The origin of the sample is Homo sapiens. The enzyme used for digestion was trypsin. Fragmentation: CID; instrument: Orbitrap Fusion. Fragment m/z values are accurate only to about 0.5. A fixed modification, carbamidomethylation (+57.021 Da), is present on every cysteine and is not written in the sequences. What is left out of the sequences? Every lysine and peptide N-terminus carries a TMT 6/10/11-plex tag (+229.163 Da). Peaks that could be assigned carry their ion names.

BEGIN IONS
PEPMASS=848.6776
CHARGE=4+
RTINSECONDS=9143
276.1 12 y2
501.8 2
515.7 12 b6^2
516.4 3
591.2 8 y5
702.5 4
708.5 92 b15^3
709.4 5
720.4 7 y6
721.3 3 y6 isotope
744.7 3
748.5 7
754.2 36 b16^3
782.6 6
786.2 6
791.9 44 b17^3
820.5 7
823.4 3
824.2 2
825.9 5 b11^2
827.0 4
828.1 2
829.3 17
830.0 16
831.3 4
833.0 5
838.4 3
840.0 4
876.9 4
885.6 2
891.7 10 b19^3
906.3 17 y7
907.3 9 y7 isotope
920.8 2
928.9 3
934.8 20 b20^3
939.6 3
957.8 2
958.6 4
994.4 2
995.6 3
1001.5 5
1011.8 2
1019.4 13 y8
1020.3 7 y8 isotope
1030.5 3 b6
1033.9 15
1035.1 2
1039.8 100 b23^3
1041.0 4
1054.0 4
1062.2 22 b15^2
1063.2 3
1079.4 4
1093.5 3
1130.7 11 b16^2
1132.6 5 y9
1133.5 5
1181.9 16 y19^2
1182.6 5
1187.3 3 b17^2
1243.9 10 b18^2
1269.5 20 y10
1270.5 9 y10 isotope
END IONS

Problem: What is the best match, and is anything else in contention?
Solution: RCEQVQPGYFRPFLDHLIWEAEDTR
Match probability: 0.99
Close rivals: none in contention

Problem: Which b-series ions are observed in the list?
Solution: b6, b11, b15, b16, b17, b18, b19, b20 and b23.

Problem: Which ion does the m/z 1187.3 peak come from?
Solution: The peak at m/z 1187.3 is b17^2: the first 17 residues (RCEQVQPGYFRPFLDHL), charge 2+.

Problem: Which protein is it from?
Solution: Laminin subunit beta-2 (LAMB2, P55268), residues 551 to 575.